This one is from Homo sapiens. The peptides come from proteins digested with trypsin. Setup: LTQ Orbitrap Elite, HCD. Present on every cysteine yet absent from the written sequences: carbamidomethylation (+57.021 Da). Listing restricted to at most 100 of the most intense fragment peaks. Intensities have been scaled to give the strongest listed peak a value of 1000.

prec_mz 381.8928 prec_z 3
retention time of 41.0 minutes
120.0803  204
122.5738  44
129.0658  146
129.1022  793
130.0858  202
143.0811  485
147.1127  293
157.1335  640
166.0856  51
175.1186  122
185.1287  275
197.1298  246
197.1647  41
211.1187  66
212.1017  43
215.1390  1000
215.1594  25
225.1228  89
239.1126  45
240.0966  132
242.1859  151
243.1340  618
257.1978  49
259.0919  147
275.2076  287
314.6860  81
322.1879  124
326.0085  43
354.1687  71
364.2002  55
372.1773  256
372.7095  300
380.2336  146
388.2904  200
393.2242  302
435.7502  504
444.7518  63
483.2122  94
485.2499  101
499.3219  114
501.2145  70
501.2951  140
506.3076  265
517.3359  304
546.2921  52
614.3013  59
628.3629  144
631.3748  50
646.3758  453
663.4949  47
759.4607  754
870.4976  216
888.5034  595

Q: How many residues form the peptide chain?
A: The peptide has 10 residues.

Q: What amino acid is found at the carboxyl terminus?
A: Lysine, written K.

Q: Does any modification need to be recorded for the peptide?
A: Nope.

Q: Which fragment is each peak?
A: 129.10 [y1-H2O+], 130.09 [y1-NH3+], 143.08 [b2+], 147.11 [y1+], 157.13 [int. AL-CO], 185.13 [int. AL], 215.14 [int. LE-CO], 225.12 [int. LE-H2O], 242.19 [int. LK], 243.13 [int. LE], 257.20 [y2-H2O+], 259.09 [int. EE], 275.21 [y2+], 314.69 [y5-H2O++], 372.18 [int. ELE], 380.23 [y6++], 388.29 [y3+], 435.75 [y7-H2O++], 444.75 [y7++], 499.32 [y4-H2O+], 501.21 [int. ELEE], 501.30 [y8++], 517.34 [y4+], 628.36 [y5-H2O+], 646.38 [y5+], 759.46 [y6+], 870.50 [y7-H2O+], 888.50 [y7+]

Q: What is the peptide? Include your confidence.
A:
#1 AALELEELKK, probability 99%

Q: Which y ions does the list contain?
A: y1, y2, y3, y4, y5, y6, y7 and y8.

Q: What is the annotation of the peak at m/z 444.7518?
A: Peak at m/z 444.7518, assigned y7++: the last 7 residues (ELEELKK), charge 2+.

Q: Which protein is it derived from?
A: Caldesmon (CALD1, Q05682), residues 561 to 570.